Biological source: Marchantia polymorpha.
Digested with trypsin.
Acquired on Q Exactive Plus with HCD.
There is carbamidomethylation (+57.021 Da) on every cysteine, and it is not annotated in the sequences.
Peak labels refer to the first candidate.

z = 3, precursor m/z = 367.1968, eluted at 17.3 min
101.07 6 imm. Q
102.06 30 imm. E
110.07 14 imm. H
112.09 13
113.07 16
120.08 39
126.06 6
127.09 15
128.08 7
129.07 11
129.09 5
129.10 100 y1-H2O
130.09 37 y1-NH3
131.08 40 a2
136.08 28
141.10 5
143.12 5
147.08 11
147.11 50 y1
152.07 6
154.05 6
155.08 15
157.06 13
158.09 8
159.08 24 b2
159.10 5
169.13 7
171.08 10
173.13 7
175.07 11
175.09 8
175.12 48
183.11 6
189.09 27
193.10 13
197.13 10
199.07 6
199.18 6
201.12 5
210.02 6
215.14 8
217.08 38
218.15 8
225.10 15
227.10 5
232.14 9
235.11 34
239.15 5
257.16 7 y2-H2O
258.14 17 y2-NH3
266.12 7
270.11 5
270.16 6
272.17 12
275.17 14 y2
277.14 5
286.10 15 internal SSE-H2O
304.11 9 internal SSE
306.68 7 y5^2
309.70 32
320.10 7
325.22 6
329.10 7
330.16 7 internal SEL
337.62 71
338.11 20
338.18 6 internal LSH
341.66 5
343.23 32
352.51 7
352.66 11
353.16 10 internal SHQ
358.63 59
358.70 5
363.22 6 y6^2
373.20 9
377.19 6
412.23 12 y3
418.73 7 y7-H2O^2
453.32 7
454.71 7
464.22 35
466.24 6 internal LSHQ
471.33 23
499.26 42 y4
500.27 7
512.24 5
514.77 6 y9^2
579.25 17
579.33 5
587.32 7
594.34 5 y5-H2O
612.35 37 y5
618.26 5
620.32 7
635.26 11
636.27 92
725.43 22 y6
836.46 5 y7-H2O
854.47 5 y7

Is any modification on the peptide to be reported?
Modifications to report: none.

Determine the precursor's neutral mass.
The value is 1098.569 Da, the product of (m/z − 1.00728) and 3.

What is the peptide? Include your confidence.
ASSELLSHQK
Confidence in the match: 0.99

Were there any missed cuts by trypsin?
There are none.